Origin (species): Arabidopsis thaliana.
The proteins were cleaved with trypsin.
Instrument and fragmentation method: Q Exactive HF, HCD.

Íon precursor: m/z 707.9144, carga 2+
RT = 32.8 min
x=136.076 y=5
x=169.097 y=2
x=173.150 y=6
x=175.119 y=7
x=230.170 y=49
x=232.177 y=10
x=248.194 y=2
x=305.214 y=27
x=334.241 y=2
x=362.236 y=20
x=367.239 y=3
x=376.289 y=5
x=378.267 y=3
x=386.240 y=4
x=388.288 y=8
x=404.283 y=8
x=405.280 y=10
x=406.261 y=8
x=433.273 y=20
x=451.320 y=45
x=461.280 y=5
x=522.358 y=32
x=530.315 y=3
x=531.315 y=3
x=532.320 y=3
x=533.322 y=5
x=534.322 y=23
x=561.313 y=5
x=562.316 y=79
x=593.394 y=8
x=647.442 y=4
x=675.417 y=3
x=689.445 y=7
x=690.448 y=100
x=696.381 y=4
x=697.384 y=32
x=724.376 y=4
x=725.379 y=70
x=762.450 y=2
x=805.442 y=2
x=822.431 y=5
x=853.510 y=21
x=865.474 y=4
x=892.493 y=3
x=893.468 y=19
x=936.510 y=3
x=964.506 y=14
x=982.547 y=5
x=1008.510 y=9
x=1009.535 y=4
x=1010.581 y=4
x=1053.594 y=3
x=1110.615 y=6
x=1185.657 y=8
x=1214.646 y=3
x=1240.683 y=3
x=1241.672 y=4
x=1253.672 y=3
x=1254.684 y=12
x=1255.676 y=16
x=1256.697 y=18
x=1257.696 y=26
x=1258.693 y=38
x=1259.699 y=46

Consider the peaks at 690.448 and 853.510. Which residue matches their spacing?
The two peaks differ by 163.062; this matches tyrosine (Y), residue mass 163.063.

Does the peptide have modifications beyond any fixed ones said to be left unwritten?
Yes, the following: a TMTpro tag on the N-terminus and a TMTpro tag on K8.

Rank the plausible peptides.
[TMTpro]-GAEYPAAK[TMTpro]
Confidence: 99%

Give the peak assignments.
imm(Y): 136.076
PA internal: 169.097
cleaved tag: 305.214
a1: 334.241
b1: 362.236
a2: 405.280
b2: 433.273
y1: 451.320
y2: 522.358
a3: 534.322
b3: 562.316
y3: 593.394
y4: 690.448
a4: 697.384
b4: 725.379
b5: 822.431
y5: 853.510
a6: 865.474
b6: 893.468
a7: 936.510
b7: 964.506
y6: 982.547
y7: 1053.594